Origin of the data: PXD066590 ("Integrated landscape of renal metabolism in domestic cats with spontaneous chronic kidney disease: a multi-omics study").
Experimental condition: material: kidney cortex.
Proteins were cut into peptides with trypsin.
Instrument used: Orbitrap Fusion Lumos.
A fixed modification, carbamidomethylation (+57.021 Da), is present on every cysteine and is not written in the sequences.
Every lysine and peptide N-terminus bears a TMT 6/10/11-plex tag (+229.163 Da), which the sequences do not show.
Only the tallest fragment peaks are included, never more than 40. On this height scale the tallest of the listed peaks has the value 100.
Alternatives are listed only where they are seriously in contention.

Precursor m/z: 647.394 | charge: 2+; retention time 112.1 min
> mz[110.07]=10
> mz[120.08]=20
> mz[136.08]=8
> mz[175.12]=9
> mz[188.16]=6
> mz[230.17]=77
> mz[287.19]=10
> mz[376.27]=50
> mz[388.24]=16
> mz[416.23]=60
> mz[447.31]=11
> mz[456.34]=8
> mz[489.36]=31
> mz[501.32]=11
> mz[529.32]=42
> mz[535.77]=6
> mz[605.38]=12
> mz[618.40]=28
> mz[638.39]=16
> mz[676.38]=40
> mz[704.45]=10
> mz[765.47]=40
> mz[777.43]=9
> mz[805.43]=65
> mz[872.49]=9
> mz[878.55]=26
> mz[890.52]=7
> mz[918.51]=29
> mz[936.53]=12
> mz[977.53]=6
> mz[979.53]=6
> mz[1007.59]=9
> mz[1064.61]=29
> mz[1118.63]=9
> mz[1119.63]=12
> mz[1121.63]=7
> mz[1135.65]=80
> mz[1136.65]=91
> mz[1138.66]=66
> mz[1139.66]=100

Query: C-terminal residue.
Lysine (K).

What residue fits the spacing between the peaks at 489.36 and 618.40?
The match is glutamate (E): gap 129.04, residue mass 129.04.

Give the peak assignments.
230.17 is whole tag, 805.43 is b5, 416.23 is b2, 376.27 is y1, 529.32 is b3, 676.38 is b4, 765.47 is y4, 489.36 is y2, 918.51 is b6, 618.40 is y3, 878.55 is y5, 120.08 is immonium F, 638.39 is precursor-H2O 2+, 388.24 is a2, 501.32 is a3, 287.19 is b1, 777.43 is a5, 1007.59 is y6, 890.52 is a6

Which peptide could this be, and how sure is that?
1. GEIFELK 99%